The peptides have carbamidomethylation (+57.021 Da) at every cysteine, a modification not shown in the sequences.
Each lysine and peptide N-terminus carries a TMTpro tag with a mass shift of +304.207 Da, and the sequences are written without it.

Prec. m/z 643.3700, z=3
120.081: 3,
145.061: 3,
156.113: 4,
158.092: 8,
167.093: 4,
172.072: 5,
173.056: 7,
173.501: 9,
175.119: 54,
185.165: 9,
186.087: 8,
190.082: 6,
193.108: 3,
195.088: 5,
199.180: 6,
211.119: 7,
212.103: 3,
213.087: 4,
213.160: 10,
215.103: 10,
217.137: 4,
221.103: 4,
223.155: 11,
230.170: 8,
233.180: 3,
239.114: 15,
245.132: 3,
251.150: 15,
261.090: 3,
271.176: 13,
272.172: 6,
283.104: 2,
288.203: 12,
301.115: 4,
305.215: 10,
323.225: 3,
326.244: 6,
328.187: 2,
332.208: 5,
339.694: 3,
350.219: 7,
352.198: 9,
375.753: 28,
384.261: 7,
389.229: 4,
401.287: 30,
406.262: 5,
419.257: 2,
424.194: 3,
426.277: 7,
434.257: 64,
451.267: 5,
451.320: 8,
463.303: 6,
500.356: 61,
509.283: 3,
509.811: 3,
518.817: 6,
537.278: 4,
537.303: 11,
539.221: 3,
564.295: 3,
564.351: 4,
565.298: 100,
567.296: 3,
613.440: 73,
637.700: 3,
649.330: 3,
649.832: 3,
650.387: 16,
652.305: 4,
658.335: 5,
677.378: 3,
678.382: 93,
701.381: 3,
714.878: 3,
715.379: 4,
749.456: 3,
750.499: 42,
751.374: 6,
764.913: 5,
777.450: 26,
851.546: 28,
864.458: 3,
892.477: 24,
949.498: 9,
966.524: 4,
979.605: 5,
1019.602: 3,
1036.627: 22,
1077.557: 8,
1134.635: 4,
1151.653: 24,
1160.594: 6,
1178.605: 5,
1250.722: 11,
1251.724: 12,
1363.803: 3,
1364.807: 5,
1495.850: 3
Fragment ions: int DG-CO (145.06), y1-NH3 (158.09), int DG (173.06), y1 (175.12), int LV-CO (185.17), int GQ (186.09), int TH-CO (211.12), int LV (213.16), int VD (215.10), int ML-CO (217.14), int TH-H2O (221.10), int HL-CO (223.16), int TH (239.11), int ML (245.13), int HL (251.15), y2-NH3 (271.18), y2 (288.20), int DGQ (301.12), whole tag (305.22), int LVL (326.24), int LVD (328.19), int HLV (350.22), int THL (352.20), y6^2 (375.75), y3-NH3 (384.26), y3 (401.29), a1 (406.26), int GQTH (424.19), y7^2 (426.28), b1 (434.26), int THLV (451.27), int HLVL (463.30), y4 (500.36), y9-H2O^2 (509.81), y9^2 (518.82), a2 (537.30), b2 (565.30), y5 (613.44), prec-NH3^3 (637.70), b9-H2O^2 (649.33), b9-H2O^2 iso1 (649.83), a3 (650.39), b9^2 (658.34), b3 (678.38), b10^2 (714.88), b10^2 iso1 (715.38), a4 (749.46), y6 (750.50), b4 (777.45), y7 (851.55), b5 (892.48), b6 (949.50), y8 (979.61), y9-NH3 (1019.60), y9 (1036.63), b7 (1077.56), y10-NH3 (1134.64), y10 (1151.65), b8-H2O (1160.59), b8 (1178.61), y11 (1250.72), y11 iso1 (1251.72), y12 (1363.80), y12 iso1 (1364.81)
Suggested sequence: EMLVDGQTHLVLIR
P(correct): 0.99
Modifications: only the fixed ones
Formula: C79[13C]7H147N21[15N]2O24S
Precursor error: -0.2 ppm
Cleavages seen: 13 of 13
Source protein: Arf-GAP with GTPase, ANK repeat and PH domain-containing protein 2 (Agap2, Q8CGU4)
Order not shown by the fragments: none

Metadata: Sample: Rattus norvegicus. Conditions of this sample: material: whole brain. Proteolysis: trypsin. Instrument and fragmentation method: Orbitrap Fusion, HCD.